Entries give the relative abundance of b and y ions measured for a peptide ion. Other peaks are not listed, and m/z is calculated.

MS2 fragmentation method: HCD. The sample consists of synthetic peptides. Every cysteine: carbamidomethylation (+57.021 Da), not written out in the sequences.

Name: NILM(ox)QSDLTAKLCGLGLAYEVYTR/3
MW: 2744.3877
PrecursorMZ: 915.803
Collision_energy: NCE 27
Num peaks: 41
175.119 12 y(1)
228.134 100 b(2)
276.167 8 y(2)
341.218 58 b(3)
439.230 17 y(3)
488.254 33 b(4)
538.298 20 y(4)
616.312 15 b(5)
616.321 15 b(11)++
667.341 23 y(5)
701.345 7 y(12)++
703.344 9 b(6)
752.879 6 b(13)++
781.389 6 b(14)++
818.371 8 b(7)
821.935 29 y(14)++
830.404 61 y(6)
837.931 5 b(15)++
857.453 22 y(15)++
866.442 9 b(16)++
901.441 80 y(7)
907.977 32 y(16)++
922.984 6 b(17)++
931.455 12 b(8)
964.519 26 y(17)++
1014.525 24 y(8)
1022.033 25 y(18)++
1032.503 7 b(9)
1040.034 9 b(19)++
1065.549 67 y(19)++
1071.547 70 y(9)
1103.540 7 b(10)
1104.556 6 b(20)++
1129.578 60 y(20)++
1184.631 9 y(10)
1203.096 83 y(21)++
1241.652 30 y(11)
1259.638 70 y(22)++
1401.683 29 y(12)
1514.767 15 y(13)
1642.862 6 y(14)

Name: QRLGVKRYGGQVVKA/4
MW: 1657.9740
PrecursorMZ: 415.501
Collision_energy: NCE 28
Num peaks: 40
143.087 1 b(2)++
159.113 1 y(3)++
199.629 1 b(3)++
208.647 4 y(4)++
218.150 50 y(2)
228.140 4 b(4)++
272.676 1 y(5)++
277.674 1 b(5)++
280.184 2 b(7)+++
285.167 7 b(2)
317.218 24 y(3)
329.698 1 y(7)++
353.545 1 b(9)+++
369.221 4 y(10)+++
372.553 9 b(10)+++
398.251 22 b(3)
402.244 6 y(11)+++
415.239 60 b(11)+++
416.287 7 y(4)
419.772 3 b(7)++
421.251 2 y(12)+++
448.262 24 b(12)+++
455.272 26 b(4)
458.945 2 y(13)+++
481.284 6 b(13)+++
489.280 5 y(9)++
501.304 1 b(8)++
510.979 3 y(14)+++
523.983 3 b(14)+++
529.815 3 b(9)++
553.327 13 y(10)++
554.341 10 b(5)
558.325 21 b(10)++
601.367 1 y(6)
602.862 2 y(11)++
622.355 100 b(11)++
631.372 2 y(12)++
658.388 33 y(7)
671.889 70 b(12)++
721.423 19 b(13)++

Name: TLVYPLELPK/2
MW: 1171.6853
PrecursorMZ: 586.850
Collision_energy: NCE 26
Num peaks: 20
147.113 1 y(1)
215.139 100 b(2)
244.166 7 y(2)
314.207 42 b(3)
348.718 15 y(6)++
357.250 4 y(3)
430.250 7 y(7)++
477.271 5 b(4)
479.784 2 y(8)++
486.292 2 y(4)
536.326 1 y(9)++
574.324 1 b(5)
599.376 2 y(5)
687.408 1 b(6)
696.429 79 y(6)
816.450 1 b(7)
859.492 80 y(7)
929.534 1 b(8)
958.561 83 y(8)
1071.645 1 y(9)

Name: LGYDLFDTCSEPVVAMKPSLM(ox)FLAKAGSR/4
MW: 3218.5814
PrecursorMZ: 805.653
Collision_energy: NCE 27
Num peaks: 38
171.113 13 b(2)
175.119 10 y(1)
319.172 4 y(3)
334.176 9 b(3)
390.210 7 y(4)
425.251 9 y(8)++
449.203 65 b(4)
474.603 3 y(13)+++
518.305 6 y(5)
541.962 5 y(15)+++
562.287 34 b(5)
574.985 8 y(16)+++
589.342 15 y(6)
640.358 60 y(18)+++
647.353 34 y(12)++
683.373 10 y(19)+++
709.356 20 b(6)
711.400 22 y(13)++
712.383 19 y(20)+++
765.727 30 y(21)+++
776.921 25 y(14)++
799.409 50 y(22)+++
812.439 42 y(15)++
824.383 13 b(7)
837.752 58 y(23)+++
849.494 37 y(8)
861.973 29 y(16)++
886.774 66 y(24)+++
911.508 12 y(17)++
924.469 20 y(25)+++
925.430 9 b(8)
960.034 100 y(18)++
962.811 9 y(26)+++
1024.555 16 y(19)++
1068.071 18 y(20)++
1256.124 7 y(23)++
1293.698 11 y(12)
1301.535 7 b(11)

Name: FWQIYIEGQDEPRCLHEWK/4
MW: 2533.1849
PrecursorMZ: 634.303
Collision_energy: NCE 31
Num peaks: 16
147.113 40 y(1)
333.192 42 y(2)
334.155 37 b(2)
462.214 64 b(3)
563.285 21 y(8)++
575.298 38 b(4)
599.294 8 y(4)
627.806 21 y(9)++
685.320 22 y(10)++
738.361 25 b(5)
749.349 16 y(11)++
777.860 96 y(12)++
842.381 100 y(13)++
898.923 41 y(14)++
980.455 32 y(15)++
1125.562 7 y(8)